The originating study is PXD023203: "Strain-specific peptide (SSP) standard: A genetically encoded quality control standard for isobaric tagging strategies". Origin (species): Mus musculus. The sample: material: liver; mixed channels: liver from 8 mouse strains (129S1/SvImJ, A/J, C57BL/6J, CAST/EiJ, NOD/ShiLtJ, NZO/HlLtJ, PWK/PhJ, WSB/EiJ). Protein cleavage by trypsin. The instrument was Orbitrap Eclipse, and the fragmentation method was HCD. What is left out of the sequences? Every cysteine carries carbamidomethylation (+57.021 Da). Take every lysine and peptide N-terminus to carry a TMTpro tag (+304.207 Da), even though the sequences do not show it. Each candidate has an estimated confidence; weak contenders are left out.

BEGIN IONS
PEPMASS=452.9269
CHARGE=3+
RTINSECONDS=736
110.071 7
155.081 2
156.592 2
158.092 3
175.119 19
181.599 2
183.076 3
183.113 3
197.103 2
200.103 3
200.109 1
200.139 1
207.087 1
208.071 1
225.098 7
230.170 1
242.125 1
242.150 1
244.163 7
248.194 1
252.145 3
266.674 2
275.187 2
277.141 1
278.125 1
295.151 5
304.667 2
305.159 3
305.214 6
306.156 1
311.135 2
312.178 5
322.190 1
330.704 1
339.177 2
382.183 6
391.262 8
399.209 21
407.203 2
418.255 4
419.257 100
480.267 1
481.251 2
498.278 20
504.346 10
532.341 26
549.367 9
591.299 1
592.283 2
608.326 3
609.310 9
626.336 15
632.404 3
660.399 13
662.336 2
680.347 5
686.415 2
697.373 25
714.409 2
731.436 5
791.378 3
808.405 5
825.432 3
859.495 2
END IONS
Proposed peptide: NLQAQVSHR (prob. 99%)
Precursor mass error: -0.4 ppm; Matched intensity: 84%; Cleavages seen: 8 of 8; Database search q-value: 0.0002; Measured neutral mass: 1355.759 Da; Stretches of unproven order: none
Peaks accounted for: 175.119 y1 +R, 312.178 y2 +H, 156.592 y2(2+), 399.209 y3 +S, 200.109 y3(2+), 498.278 y4 +V, 626.336 y5 +Q, 697.373 y6 +A, 825.432 y7 +Q, 419.257 b1 +N, 532.341 b2 +L, 660.399 b3 +Q, 731.436 b4 +A, 859.495 b5 +Q, 158.092 y1-NH3, 295.151 y2-NH3, 382.183 y3-NH3, 480.267 y4-H2O, 481.251 y4-NH3, 608.326 y5-H2O, 609.310 y5-NH3, 304.667 y5-H2O(2+), 305.159 y5-NH3(2+), 680.347 y6-NH3, 808.405 y7-NH3, 714.409 b4-NH3, 391.262 a1, 504.346 a2, 632.404 a3, 197.103 int. SH-CO, 200.103 int. QA, 207.087 int. SH-H2O, 225.098 int. SH, 242.150 int. LQ, 110.071 imm. H, 305.214 intact tag